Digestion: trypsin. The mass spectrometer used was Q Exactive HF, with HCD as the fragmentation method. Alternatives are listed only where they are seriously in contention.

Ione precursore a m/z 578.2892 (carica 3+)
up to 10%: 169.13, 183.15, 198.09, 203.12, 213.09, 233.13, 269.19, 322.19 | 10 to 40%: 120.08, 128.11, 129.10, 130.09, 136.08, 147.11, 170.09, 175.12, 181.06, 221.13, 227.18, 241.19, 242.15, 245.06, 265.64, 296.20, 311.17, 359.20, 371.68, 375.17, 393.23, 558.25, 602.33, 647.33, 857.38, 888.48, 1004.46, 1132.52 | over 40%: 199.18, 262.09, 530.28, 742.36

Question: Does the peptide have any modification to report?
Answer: Yes, the following: oxidation on M4.

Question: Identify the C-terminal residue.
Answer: The residue is arginine (R).

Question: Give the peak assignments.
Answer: 175.12 y1 +R | 322.19 y2 +F | 393.23 y3 +A | 530.28 y4 +H | 265.64 y4^2 | 742.36 y6 +PD | 371.68 y6^2 | 857.38 y7 +D | 1004.46 y8 +F | 1132.52 y9 +Q | 227.18 b2 +LI | 558.25 y9-NH3^2 | 199.18 a2 | 213.09 int DP | 242.15 int LQ | 262.09 int NM(+15.99) | 375.17 int INM(+15.99) | 120.08 immonium F

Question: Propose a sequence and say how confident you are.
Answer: LINM(+15.99)LQFDPDHAFR (99%)

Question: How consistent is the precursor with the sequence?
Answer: theoretical_mz=578.2874; error=+3.2 ppm.

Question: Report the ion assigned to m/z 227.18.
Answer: At m/z 227.18: b2, corresponding to the first 2 residues (LI), charge 1+.